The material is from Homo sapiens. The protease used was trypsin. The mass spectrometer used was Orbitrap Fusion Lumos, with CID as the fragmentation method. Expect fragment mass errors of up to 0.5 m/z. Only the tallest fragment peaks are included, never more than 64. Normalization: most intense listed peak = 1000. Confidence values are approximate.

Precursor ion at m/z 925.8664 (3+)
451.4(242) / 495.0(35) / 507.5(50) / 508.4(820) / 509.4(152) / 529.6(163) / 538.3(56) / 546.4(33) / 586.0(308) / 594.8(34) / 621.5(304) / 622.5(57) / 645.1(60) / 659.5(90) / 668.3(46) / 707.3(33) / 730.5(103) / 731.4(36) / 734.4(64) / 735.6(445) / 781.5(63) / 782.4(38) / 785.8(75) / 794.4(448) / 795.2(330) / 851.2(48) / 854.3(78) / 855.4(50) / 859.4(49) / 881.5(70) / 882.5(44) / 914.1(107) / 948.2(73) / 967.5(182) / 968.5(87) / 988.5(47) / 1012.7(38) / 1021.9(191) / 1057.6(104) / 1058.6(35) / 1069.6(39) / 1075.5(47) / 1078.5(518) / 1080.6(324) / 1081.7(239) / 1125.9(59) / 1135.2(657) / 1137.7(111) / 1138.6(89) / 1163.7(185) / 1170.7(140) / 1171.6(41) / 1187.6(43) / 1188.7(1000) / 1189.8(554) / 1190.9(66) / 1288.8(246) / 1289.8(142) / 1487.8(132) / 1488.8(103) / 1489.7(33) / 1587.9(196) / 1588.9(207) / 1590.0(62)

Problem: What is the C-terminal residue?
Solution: That is lysine (K).

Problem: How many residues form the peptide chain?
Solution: 19 residues long.

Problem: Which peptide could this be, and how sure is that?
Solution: (tmtpro)-QLLAEESLPTTPFYFILGK(tmtpro)
How sure: 99%

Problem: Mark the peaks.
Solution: b8 (1188.7), y2 (508.4), b8 isotope (1189.8), b16++ (1078.5), y11++ (794.4), b11-H2O++ (735.6), y3 (621.5), y8 (1288.8), y1 (451.4), y11 isotope (1588.9), y11 (1587.9), b15++ (1021.9), y2 isotope (509.4), y8 isotope (1289.8), b8-H2O (1170.7), b11 (1487.8), b7-H2O (1057.6), b4 (730.5), b11 isotope (1488.8), b3 (659.5), b14++ (948.2), y5 (881.5), y4 (734.4), y8++ (645.1), b17-H2O++ (1125.9), y3 isotope (622.5), y12++ (851.2), b7 (1075.5), b6 (988.5), y5 isotope (882.5), b8-H2O isotope (1171.6), b15-H2O++ (1012.7), b4 isotope (731.4), b2 (546.4)

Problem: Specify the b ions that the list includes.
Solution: b2, b3, b4, b6, b7, b8, b11, b14, b15 and b16.

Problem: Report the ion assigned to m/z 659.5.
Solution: The annotation at m/z 659.5 is b3, which stands for the first 3 residues (QLL), charge 1+.